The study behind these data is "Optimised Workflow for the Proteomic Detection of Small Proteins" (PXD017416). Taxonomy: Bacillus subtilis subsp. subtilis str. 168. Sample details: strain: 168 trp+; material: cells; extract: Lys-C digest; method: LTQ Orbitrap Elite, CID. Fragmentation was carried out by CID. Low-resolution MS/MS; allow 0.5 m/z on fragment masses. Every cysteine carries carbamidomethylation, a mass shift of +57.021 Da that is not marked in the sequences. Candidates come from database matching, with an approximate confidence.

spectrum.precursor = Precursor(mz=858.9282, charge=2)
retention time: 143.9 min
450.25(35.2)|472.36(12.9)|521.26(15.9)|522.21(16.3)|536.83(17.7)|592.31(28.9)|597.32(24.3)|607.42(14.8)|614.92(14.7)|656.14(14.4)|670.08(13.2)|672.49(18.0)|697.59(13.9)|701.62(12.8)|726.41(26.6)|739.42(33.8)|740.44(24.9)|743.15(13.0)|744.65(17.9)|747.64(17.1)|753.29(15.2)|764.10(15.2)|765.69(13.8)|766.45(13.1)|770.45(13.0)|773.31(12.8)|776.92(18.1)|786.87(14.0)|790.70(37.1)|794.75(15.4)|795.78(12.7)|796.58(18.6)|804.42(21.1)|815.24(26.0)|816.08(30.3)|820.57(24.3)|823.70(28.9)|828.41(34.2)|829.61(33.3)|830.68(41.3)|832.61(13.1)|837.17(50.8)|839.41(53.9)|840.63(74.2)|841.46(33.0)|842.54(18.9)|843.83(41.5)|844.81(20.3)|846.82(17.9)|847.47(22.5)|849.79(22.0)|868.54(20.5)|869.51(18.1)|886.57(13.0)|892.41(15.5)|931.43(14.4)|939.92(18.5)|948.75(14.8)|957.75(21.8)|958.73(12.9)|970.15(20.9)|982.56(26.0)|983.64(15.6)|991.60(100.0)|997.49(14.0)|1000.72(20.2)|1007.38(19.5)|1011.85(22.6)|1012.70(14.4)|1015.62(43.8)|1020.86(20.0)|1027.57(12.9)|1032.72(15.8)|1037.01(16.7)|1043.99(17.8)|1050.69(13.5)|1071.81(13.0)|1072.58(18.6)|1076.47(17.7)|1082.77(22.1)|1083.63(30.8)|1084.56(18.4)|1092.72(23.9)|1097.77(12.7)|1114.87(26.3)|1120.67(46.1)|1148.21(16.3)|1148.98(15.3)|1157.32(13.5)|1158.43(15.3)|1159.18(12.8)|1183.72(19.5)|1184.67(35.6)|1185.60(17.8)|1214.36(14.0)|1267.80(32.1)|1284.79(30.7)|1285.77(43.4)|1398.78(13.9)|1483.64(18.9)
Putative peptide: [+43.0058]-TYAAFEPALDYVVSK
Posterior probability: 0.40
Measured neutral mass: 1715.842 Da
Identified fragments: 450.25 = b4+, 597.32 = b5+, 670.08 = y12++, 726.41 = b6+, 823.70 = y7+, 991.60 = y9+, 1120.67 = y10+, 1267.80 = y11+, 1285.77 = b11+